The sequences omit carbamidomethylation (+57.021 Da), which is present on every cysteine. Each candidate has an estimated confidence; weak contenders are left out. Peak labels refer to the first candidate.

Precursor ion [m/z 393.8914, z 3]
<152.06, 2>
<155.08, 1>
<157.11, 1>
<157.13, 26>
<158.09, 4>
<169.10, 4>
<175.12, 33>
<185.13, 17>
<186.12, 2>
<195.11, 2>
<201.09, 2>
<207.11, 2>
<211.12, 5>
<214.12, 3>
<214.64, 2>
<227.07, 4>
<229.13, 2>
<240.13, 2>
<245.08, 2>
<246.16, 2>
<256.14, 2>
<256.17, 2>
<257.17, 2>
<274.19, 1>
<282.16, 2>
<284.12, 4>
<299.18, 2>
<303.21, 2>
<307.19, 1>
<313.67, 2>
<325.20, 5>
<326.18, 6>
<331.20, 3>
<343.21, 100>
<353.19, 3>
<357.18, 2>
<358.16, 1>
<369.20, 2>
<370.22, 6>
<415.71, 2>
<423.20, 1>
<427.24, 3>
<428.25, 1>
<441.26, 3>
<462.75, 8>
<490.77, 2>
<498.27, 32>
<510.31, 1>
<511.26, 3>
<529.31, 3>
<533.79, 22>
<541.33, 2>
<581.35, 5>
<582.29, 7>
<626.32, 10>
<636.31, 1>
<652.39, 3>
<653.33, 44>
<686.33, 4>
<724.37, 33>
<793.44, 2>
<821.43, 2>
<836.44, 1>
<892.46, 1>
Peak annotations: y1 = 175.12; y2 = 246.16; y3 = 343.21; y6 = 626.32; y6^2 = 313.67; y8^2 = 427.24; y9^2 = 462.75; y10^2 = 498.27; y11^2 = 533.79; b2 = 185.13; b3 = 256.17; y1-H2O = 157.11; y1-NH3 = 158.09; y2-NH3 = 229.13; y3-H2O = 325.20; y3-NH3 = 326.18; y5-H2O = 511.26; y8-NH3 = 836.44; a2 = 157.13; int PA = 169.10; int AAA = 214.12; int PAD = 284.12; int AAR = 299.18; int AAAR = 370.22
Rank 1: LAAAARPADPAR (confident)
Modified residues: none
Formula: C50H86N18O15
Precursor error: +0.3 ppm
Share of listed intensity explained: 64%
Backbone bonds with an ion: 8 of 11
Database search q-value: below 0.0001
Observed mass: 1178.652 Da

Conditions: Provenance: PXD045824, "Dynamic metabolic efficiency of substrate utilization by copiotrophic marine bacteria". The study's record names Alteromonas macleodii and Ruegeria pomeroyi DSS-3. Peptides were produced with trypsin as the protease. The instrument used was Orbitrap Fusion.